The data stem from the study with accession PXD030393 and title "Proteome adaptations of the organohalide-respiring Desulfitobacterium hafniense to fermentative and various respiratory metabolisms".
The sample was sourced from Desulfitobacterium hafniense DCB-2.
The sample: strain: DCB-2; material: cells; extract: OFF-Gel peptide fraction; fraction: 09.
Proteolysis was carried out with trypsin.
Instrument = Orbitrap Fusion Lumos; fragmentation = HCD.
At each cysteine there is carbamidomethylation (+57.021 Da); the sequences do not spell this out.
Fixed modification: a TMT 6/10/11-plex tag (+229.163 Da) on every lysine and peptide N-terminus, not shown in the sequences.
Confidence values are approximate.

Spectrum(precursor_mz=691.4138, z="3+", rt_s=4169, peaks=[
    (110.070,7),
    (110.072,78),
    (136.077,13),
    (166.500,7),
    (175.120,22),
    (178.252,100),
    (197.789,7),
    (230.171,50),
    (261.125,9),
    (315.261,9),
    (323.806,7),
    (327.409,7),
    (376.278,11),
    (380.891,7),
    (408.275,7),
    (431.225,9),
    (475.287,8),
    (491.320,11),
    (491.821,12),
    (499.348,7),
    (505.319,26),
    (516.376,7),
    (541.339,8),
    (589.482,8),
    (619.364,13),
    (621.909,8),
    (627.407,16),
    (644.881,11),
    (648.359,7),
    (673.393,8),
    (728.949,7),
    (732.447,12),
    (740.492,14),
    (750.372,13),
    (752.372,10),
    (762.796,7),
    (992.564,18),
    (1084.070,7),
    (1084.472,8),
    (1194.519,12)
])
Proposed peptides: {"IKDGHAPYLQDK": "confident, 99%"}
Modified residues: only the fixed ones | Formula: C86[13C]12H157N20[15N]3O25 | Calculated monoisotopic mass: 2071.2035 Da | Precursor mass error: +7.8 ppm | Bonds covered: 6 of 11 | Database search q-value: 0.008 | Source protein: Adenine deaminase (ade, B8FPU4) | Organism: Desulfitobacterium hafniense | Residues whose order the peaks leave open: I1-D3, G4-H5, P7-Y8, Q10-D11
Identified fragments:
110.072  Imm-H
136.077  Imm-Y
230.171  whole tag
315.261  a1
376.278  y1
408.275  b3 2+
505.319  b5 2+
619.364  y3
732.447  y4
992.564  y6